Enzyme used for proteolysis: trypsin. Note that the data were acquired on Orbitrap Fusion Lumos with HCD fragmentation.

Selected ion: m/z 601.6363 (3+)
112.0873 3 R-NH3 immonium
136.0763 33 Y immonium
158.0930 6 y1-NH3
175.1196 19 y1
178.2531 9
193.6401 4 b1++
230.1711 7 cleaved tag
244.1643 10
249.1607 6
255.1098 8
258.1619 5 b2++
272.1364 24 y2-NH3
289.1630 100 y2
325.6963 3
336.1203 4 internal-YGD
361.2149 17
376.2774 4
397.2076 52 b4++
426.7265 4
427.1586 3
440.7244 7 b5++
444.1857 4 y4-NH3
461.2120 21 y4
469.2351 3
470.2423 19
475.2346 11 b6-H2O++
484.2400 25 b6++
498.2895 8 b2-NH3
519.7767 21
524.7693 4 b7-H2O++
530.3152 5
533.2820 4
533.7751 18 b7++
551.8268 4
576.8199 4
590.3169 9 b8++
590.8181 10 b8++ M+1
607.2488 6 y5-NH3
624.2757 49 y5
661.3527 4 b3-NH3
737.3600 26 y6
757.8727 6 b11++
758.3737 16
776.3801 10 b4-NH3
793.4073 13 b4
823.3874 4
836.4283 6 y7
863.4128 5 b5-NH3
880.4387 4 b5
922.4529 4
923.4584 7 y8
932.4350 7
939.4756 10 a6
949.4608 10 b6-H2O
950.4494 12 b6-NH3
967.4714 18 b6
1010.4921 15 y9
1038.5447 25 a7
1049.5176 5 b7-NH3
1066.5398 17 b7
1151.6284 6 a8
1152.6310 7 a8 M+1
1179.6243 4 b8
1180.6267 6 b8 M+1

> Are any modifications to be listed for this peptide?
Yes. Reportable: a TMT 6/10/11-plex tag on the N-terminus.

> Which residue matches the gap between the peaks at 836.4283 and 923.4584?
A residue mass of 87.0320, that of serine (S), matches the observed gap of 87.0301.

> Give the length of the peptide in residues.
13 residues long.

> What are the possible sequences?
[+229.1629]-REYDSSVIYGDNR
Match confidence: confident, 99%
Other candidates: none

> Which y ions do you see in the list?
y1, y2, y4, y5, y6, y7, y8 and y9.

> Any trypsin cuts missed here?
Missed sites: 1, after R1.